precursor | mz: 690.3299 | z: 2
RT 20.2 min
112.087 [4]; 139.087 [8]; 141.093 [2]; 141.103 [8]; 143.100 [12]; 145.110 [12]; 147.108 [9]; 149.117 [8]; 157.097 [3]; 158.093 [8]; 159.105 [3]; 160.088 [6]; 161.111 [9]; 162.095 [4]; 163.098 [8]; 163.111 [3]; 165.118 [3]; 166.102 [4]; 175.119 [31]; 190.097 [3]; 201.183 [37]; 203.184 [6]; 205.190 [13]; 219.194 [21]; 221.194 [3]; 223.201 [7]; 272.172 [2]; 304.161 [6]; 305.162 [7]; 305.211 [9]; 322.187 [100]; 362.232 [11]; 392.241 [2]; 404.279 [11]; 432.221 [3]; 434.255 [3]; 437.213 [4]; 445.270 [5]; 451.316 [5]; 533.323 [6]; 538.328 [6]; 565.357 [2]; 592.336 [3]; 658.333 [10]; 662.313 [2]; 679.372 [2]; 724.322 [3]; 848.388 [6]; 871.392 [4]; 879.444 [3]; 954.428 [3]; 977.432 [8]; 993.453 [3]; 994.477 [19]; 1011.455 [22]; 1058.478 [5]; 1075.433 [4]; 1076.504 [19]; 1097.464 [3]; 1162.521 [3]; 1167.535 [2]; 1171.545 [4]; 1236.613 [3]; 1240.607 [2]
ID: [iTRAQ8plex]-GM[Oxidation]FSAEDFR (99%)
Modified residues: an iTRAQ 8-plex tag on the N-terminus and oxidation on M2
Elemental formula: C53[13C]7H90N15[15N]O19S
Calculated mass: 1378.6494 Da
Precursor mass error: -3.0 ppm
Share of listed intensity explained: 42%
Cleavages seen: 6 of 8
From protein: V-ATPase 14 kDa subunit (A0A3Q1GVQ2)
Position in protein: 91-99
Taxon: Acanthochromis polyacanthus
Observed mass: 1378.645 Da
Stretches of unproven order: S4-E6
Annotated peaks: 322.187 -> y2+, 175.119 -> y1+, 994.477 -> b7-CH4SO+, 362.232 -> b1+, 658.333 -> precursor-CH4SO++, 305.211 -> intact tag, 158.093 -> y1-NH3+, 305.162 -> y2-NH3+, 445.270 -> b2-CH4SO+, 1058.478 -> b7+, 112.087 -> R-NH3 immonium, 871.392 -> y7+, 437.213 -> y3+, 879.444 -> b6-CH4SO+, 592.336 -> b3-CH4SO+, 954.428 -> y8-CH4SO+, 724.322 -> y6+, 679.372 -> b4-CH4SO+

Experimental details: Sample: Acanthochromis polyacanthus. Digestion: trypsin. Instrument for these spectra: Q Exactive HF.